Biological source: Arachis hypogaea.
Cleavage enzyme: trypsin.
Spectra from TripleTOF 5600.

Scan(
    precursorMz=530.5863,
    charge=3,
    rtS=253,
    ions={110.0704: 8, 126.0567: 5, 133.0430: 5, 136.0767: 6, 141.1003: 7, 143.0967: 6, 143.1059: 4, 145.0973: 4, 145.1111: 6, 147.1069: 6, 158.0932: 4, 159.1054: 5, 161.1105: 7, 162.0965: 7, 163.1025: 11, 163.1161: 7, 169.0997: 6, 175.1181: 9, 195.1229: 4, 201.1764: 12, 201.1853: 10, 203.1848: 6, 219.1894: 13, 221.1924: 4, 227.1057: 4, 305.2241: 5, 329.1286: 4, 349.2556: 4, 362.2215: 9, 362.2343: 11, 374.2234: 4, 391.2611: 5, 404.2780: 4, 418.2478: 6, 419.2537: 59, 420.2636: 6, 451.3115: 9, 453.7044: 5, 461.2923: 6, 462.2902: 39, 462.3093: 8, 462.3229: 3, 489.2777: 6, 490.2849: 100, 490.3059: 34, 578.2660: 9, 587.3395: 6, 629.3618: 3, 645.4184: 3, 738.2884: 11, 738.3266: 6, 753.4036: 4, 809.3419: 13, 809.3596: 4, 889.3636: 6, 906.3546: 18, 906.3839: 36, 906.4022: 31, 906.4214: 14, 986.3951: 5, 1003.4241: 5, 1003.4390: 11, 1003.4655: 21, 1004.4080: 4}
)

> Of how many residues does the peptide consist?
It contains 13 residues.

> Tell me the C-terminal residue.
Residue: arginine (R).

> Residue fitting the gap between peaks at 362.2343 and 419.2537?
With a residue mass of 57.0215, glycine (G) matches the gap of 57.0194.

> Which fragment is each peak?
490.28: b3, 419.25: b2, 462.29: a3, 906.38: y8, 809.34: y7, 362.23: b1, 738.29: y6, 1003.44: y9, 578.27: y5, 175.12: y1, 587.34: b4, 418.25: y4, 889.36: y8-17, 133.04: Imm-C(cam), 391.26: a2, 453.70: y8^2, 986.40: y9-17, 158.09: y1-17, 329.13: int. PAC(+57.02)

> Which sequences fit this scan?
(+304.21)-GGAPPPAC(+57.02)C(+57.02)SGVR
Match confidence: firm, 99%
Also possible: n/a

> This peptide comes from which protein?
Non-specific lipid-transfer protein (Ahy_B02g061523, A0A445ALA5), residues 44 to 56 (shared; other genes: 1).

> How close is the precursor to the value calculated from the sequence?
The calculated value is m/z 530.5992, and the resulting error is -24.3 ppm.

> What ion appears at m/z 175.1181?
m/z 175.1181 is assigned as y1, that is, the last residue (R), charge 1+.

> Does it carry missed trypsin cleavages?
Missed sites: 0.